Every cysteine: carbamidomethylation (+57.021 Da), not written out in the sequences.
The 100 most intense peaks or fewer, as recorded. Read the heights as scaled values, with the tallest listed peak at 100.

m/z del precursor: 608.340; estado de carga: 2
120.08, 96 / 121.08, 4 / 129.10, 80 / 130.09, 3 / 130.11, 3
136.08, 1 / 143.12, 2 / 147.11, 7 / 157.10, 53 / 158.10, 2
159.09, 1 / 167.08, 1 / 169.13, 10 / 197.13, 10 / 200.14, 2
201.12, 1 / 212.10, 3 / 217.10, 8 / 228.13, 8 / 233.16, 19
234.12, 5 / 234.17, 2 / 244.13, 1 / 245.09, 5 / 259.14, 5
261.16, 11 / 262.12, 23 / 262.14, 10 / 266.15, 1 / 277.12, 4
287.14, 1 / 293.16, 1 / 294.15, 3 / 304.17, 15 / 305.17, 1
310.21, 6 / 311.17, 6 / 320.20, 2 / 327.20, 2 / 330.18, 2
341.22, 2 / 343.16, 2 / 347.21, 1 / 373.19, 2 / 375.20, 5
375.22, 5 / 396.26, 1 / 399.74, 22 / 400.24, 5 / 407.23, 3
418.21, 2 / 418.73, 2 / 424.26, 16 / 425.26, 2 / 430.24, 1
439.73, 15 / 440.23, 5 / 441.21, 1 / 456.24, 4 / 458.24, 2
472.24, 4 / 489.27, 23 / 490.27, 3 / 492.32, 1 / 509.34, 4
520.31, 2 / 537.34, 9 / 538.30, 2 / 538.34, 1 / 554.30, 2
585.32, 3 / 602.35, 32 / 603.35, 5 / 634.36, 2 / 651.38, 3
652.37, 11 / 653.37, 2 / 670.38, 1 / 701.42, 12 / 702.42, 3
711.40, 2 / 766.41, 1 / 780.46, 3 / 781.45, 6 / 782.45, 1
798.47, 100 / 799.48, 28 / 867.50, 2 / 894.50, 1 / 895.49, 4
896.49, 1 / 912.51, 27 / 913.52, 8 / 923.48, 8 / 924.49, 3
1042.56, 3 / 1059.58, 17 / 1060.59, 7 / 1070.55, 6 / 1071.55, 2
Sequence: [Carbamyl]-LFNPVLNLDK [0.85]
PTMs: carbamylation on the N-terminus; Monoisotopic mass: 1214.6659 Da; Matched intensity: 83%; Bond coverage: 9 of 9; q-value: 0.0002
Peak assignments:
ion	m/z
F immonium	120.08
F immonium isotope	121.08
a1	129.10
y1-NH3	130.09
a1 isotope	130.11
y1	147.11
b1	157.10
b1 isotope	158.10
int(PV-CO)	169.13
int(PV)	197.13
int(LN-CO)	200.14
int(NP)	212.10
int(LN)	228.13
int(FN-CO)	234.12
y2-H2O	244.13
int(FN)	262.12
y2	262.14
b2	304.17
b2 isotope	305.17
int(PVL)	310.21
int(NPV)	311.17
int(VLN)	327.20
int(LNL)	341.22
int(NLD)	343.16
y3	375.22
y7^2+	399.74
y7^2+ isotope	400.24
b3	418.21
int(NPVL)	424.26
int(NPVL) isotope	425.26
int(LNLD)	456.24
int(FNPV)	458.24
y4-NH3	472.24
y4	489.27
y4 isotope	490.27
int(PVLNL)	537.34
int(PVLNL) isotope	538.34
y5-NH3	585.32
y5	602.35
y5 isotope	603.35
int(PVLNLD)	652.37
int(PVLNLD) isotope	653.37
y6	701.42
y6 isotope	702.42
y7-H2O	780.46
y7-NH3	781.45
y7-NH3 isotope	782.45
y7	798.47
y7 isotope	799.48
y8-H2O	894.50
y8-NH3	895.49
y8	912.51
y8 isotope	913.52
y9-NH3	1042.56
y9	1059.58
y9 isotope	1060.59

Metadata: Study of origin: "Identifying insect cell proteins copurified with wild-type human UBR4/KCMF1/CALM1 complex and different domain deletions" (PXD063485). This sample is of Trichoplusia ni origin. The sample: strain: High Five cells; material: purified recombinant human UBR4/KCMF1/CALM1 complex with copurified insect proteins; extract: HisTrap affinity and size-exclusion purification. Protein digestion was performed with trypsin. Run on Orbitrap Exploris 480, fragmented with HCD.